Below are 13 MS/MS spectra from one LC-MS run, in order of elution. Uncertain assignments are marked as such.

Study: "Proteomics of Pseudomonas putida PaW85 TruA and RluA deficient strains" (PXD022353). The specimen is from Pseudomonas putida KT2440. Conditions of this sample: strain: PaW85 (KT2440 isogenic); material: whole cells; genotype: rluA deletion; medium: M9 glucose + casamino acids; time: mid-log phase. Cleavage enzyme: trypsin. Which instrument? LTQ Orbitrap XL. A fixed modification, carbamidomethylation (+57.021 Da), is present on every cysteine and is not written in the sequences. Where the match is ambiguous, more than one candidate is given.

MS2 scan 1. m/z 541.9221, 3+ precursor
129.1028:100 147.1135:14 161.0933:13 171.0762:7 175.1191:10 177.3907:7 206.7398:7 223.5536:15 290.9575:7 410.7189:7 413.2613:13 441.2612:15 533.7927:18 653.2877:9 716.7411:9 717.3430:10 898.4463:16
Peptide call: unassigned
Observed mass: 1622.744 Da

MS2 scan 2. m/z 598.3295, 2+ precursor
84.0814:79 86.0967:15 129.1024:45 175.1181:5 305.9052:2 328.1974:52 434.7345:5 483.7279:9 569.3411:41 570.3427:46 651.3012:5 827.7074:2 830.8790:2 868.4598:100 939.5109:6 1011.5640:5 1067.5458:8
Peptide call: KGAAPAGQPAATR (prob. 0.90)
Matched intensity: 58% | Observed mass: 1194.644 Da
Fragment annotation:
- y1, 175.12
- y9, 868.46
- y9(2+), 434.73
- y12, 1067.55
- b4, 328.20
- imm K-NH3, 84.08

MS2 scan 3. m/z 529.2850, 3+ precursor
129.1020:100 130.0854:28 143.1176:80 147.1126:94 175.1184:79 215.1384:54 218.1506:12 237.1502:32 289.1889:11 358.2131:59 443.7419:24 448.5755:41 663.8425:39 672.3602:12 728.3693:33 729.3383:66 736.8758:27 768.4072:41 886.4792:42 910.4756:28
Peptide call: unidentified
Observed mass: 1584.833 Da

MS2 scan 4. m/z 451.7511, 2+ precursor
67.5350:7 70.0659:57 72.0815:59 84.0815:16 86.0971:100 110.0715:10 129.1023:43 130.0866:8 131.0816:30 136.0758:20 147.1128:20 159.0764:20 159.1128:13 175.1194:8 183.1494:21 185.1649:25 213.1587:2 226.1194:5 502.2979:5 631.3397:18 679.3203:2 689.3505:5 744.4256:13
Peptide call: SAIENQLK (prob. 0.90)
Matched intensity: 54% | Observed mass: 901.488 Da
Fragment annotation:
- y1, 147.11
- y4, 502.30
- y5, 631.34
- y6, 744.43
- b2, 159.08
- y1-H2O, 129.10
- y1-NH3, 130.09
- a2, 131.08
- imm K-NH3, 84.08
- imm L/I, 86.10

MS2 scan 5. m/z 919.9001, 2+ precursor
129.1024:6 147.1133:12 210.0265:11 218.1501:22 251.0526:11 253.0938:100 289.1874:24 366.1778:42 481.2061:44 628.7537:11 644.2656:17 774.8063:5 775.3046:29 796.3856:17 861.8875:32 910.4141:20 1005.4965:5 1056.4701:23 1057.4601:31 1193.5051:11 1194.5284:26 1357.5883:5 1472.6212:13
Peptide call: unidentified
Observed mass: 1837.786 Da

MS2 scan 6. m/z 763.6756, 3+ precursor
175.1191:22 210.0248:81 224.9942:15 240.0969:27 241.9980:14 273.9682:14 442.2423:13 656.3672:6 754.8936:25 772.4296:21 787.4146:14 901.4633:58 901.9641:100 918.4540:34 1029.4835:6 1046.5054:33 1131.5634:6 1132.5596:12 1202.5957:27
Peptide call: QQEEEENAEGVQMMTLHASK (prob. 0.90)
Matched intensity: 30% | Observed mass: 2288.005 Da
Fragment annotation:
- y4, 442.24
- y6, 656.37
- y7, 787.41
- y8, 918.45
- y9, 1046.51
- y11, 1202.60
- y9-NH3, 1029.48
- b2-NH3, 240.10

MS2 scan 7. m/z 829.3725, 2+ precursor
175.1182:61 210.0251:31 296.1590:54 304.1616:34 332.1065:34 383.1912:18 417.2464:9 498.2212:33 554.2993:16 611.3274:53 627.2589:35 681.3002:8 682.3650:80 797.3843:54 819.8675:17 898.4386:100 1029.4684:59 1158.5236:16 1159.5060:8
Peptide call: unassigned
Observed mass: 1656.730 Da

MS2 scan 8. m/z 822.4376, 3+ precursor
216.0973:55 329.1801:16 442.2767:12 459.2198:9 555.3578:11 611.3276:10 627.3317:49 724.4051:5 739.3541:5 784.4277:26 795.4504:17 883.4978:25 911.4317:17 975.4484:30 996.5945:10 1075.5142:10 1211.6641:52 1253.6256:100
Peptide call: unidentified
Observed mass: 2464.291 Da

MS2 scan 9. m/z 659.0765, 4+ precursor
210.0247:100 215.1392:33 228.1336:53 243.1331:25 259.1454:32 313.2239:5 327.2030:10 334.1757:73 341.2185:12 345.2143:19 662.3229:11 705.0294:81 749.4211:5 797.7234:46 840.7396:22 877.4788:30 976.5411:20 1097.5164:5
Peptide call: not identified
Observed mass: 2632.277 Da

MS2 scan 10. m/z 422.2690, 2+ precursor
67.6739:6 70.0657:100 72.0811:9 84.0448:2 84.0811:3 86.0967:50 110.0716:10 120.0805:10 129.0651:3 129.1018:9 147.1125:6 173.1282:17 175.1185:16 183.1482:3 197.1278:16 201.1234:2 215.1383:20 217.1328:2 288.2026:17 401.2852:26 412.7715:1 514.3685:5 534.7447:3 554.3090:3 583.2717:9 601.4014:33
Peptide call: TLDILIR (prob. 0.85)
Matched intensity: 39% | Observed mass: 842.523 Da
Fragment annotation:
- y1, 175.12
- y2, 288.20
- y3, 401.29
- y4, 514.37
- b2, 215.14
- b2-H2O, 197.13
- imm L/I, 86.10

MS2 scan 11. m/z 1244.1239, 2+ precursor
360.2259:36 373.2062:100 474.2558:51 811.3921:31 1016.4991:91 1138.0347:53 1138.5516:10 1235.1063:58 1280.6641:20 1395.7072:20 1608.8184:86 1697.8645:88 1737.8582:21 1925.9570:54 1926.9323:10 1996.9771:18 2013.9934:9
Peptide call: IVFMASTEGGVDIEKVAHETPEK (prob. 0.95)
Matched intensity: 74% | Observed mass: 2486.233 Da
Fragment annotation:
- y3, 373.21
- y4, 474.26
- y7, 811.39
- y11, 1280.66
- y12, 1395.71
- y15, 1608.82
- y16, 1737.86
- y18, 1925.96
- y19, 1996.98
- y21(2+), 1138.03
- b3, 360.23
- b19, 2013.99
- precursor-H2O(2+), 1235.11

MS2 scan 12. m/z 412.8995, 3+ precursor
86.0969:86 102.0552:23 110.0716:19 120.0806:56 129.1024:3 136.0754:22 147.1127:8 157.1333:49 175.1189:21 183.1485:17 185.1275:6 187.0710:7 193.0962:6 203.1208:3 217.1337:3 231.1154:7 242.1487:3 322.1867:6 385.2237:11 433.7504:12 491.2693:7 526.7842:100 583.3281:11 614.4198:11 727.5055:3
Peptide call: ALADRFGLAFR (prob. 0.95)
Matched intensity: 73% | Observed mass: 1235.677 Da
Fragment annotation:
- y1, 175.12
- y2, 322.19
- y7(2+), 433.75
- y8(2+), 491.27
- y9(2+), 526.78
- y10(2+), 583.33
- b2, 185.13
- a2, 157.13
- internal AD, 187.07
- internal GLA, 242.15
- imm L/I, 86.10
- imm F, 120.08

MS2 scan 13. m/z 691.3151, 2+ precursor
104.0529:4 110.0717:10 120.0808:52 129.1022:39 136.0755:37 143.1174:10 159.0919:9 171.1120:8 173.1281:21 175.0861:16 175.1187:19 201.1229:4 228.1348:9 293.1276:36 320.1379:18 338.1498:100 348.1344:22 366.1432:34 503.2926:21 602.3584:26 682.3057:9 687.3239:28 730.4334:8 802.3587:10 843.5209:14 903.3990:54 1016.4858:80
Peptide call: unassigned
Observed mass: 1380.616 Da